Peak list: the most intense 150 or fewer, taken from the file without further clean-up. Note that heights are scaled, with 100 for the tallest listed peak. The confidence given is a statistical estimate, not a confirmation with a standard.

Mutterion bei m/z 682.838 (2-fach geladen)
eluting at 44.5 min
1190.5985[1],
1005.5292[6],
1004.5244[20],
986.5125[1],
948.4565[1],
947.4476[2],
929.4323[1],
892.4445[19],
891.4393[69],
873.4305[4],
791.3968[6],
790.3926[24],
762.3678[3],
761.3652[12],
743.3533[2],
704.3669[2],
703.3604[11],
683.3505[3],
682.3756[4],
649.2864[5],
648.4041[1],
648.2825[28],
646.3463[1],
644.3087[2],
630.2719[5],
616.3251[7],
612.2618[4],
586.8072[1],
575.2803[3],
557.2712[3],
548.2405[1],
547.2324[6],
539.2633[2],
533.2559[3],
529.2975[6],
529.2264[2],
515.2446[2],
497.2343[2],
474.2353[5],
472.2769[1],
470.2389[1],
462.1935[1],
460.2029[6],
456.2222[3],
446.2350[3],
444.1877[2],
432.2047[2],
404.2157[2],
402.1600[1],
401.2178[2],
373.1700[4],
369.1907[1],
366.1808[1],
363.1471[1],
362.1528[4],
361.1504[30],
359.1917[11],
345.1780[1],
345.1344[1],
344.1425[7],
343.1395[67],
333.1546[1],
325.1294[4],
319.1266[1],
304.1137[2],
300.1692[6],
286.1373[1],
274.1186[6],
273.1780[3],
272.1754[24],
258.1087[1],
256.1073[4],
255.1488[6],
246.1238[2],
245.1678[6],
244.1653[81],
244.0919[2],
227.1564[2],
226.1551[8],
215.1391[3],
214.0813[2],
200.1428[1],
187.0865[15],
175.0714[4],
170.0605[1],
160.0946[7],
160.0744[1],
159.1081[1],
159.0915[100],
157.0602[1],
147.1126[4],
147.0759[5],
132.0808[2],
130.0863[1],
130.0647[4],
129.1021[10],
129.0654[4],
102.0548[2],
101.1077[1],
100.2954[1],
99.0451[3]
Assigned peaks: 147.1126: y(1) +K | 244.1653: y(2) +P | 359.1917: y(3) +D | 472.2769: y(4) +I | 529.2975: y(5) +G | 616.3251: y(6) +S | 703.3604: y(7) +S | 790.3926: y(8) +S | 891.4393: y(9) +T | 1004.5244: y(10) +I | 1190.5985: y(11) +W | 175.0714: b(2) +SS | 361.1504: b(3) +W | 474.2353: b(4) +I | 575.2803: b(5) +T | 129.1021: y(1)-H2O | 130.0863: y(1)-NH3 | 226.1551: y(2)-H2O | 873.4305: y(9)-H2O | 986.5125: y(10)-H2O | 157.0602: b(2)-H2O | 343.1395: b(3)-H2O | 456.2222: b(4)-H2O | 557.2712: b(5)-H2O | 644.3087: b(6)-H2O | 147.0759: a(2) | 333.1546: a(3) | 215.1391: int(IT) | 246.1238: int(SW-CO) | 256.1073: int(SW-H2O) | 272.1754: int(WI-CO) | 274.1186: int(SW) | 286.1373: int(GID) | 300.1692: int(WI) | 319.1266: int(SSSG) | 345.1780: int(SSGI) | 373.1700: int(SGID) | 401.2178: int(WIT) | 101.1077: imm K | 159.0915: imm W | 160.0946: imm W 13C | 227.1564: y(2)-H2O 13C | 245.1678: y(2) 13C | 273.1780: int(WI-CO) 13C | 344.1425: b(3)-H2O 13C | 362.1528: b(3) 13C | 704.3669: y(7) 13C | 791.3968: y(8) 13C | 892.4445: y(9) 13C | 1005.5292: y(10) 13C
What it could be:
1. SSWITSSSGIDPK [99%]
PTMs: none
Intensity explained: 79%
Observed mass: 1363.661 Da

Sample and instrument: The sample was obtained from Maribacter sp. MAR_2009_72. Conditions of this sample: strain: MAR_2009_72 (DSM 29384); material: cells; medium: HaHa_100V with 0.3 g/L casamino acids; treatment: galactose; dose: 2 g/L; time: harvest at OD600 0.25. Enzyme: trypsin. Measured on Q Exactive HF (HCD).